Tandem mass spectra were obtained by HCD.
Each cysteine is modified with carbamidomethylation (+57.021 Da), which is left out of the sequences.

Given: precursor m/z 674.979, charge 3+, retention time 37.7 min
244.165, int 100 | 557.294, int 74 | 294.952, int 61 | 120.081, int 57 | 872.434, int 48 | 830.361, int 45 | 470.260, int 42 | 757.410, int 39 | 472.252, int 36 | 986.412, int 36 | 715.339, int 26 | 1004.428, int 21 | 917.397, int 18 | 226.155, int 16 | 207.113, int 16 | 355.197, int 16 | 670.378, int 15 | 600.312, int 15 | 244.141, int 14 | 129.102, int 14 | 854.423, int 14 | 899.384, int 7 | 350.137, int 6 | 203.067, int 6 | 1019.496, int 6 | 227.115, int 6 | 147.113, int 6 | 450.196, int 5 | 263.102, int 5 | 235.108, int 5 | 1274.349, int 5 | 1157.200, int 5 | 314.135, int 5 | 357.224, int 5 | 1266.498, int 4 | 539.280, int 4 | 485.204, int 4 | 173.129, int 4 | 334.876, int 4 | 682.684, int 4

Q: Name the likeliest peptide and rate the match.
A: SRIDQDN(deam)SSFDSLSPEPK - very high, 99%

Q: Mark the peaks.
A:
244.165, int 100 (y2) | 557.294, int 74 (y5) | 294.952, int 61 (unknown) | 120.081, int 57 (imm(F)) | 872.434, int 48 (y8) | 830.361, int 45 (b7) | 470.260, int 42 (y4) | 757.410, int 39 (y7) | 472.252, int 36 (b4) | 986.412, int 36 (b9-18) | 715.339, int 26 (b6) | 1004.428, int 21 (b9) | 917.397, int 18 (b8) | 226.155, int 16 (y2-18) | 207.113, int 16 (int SF-28) | 355.197, int 16 (y3-18) | 670.378, int 15 (y6) | 600.312, int 15 (b5) | 244.141, int 14 (b2) | 129.102, int 14 (y1-18) | 854.423, int 14 (y8-18) | 899.384, int 7 (b8-18) | 350.137, int 6 (int SFD) | 203.067, int 6 (int N(deam)S) | 1019.496, int 6 (y9) | 227.115, int 6 (b2-17) | 147.113, int 6 (y1) | 450.196, int 5 (b8-18^2) | 263.102, int 5 (int FD) | 235.108, int 5 (int SF) | 1274.349, int 5 (unknown) | 1157.200, int 5 (unknown) | 314.135, int 5 (int SPE) | 357.224, int 5 (b3) | 1266.498, int 4 (unknown) | 539.280, int 4 (y5-18) | 485.204, int 4 (unknown) | 173.129, int 4 (unknown) | 334.876, int 4 (unknown) | 682.684, int 4 (unknown)

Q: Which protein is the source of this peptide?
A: Angiopoietin-related protein 3 (ANGPTL3, Q9Y5C1), residues 17 to 34.

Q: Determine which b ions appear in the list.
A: b2, b3, b4, b5, b6, b7, b8 and b9.

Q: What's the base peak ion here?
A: m/z 244.165 is due to y2, that is, the last 2 residues (PK), charge 1+.

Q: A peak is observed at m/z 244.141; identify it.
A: That's b2 at m/z 244.141, in other words the first 2 residues (SR), charge 1+.